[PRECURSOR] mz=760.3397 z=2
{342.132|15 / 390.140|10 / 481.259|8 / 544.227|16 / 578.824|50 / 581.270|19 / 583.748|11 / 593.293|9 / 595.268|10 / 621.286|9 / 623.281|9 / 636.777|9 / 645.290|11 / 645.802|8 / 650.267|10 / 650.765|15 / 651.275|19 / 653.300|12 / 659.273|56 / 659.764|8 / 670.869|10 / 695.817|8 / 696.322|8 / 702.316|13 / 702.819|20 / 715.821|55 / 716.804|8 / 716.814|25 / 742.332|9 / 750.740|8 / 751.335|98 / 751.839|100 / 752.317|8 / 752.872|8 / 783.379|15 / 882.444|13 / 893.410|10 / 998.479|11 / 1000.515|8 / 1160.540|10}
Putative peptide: ETEYDVRDHGDLA 0.99
Mods: none
Chemical formula: C63H94N18O26
Precursor error: +4.1 ppm
Matched intensity: 57%
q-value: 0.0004
Source protein: Arginase-1 (Arg1, Q61176)
Protein positions: 42-54
Observed mass: 1518.665 Da
Fragment annotation: 342.132: b3-H2O+; 636.777: y11-NH3++; 645.290: y11++; 650.267: b11-H2O++; 650.765: b11-NH3++; 659.273: b11++; 695.817: y12++; 696.322: y12++ 13C; 715.821: b12++; 751.335: precursor-H2O++; 751.839: precursor-H2O++ 13C; 783.379: y7+; 882.444: y8+; 893.410: b7+; 1160.540: y10+

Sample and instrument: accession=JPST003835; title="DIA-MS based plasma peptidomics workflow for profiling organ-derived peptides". Sample organism: Mus musculus. The sample: material: liver; extract: endogenous peptide extract. These are peptides measured without any protease digest. Measurements were performed with timsTOF HT as the instrument.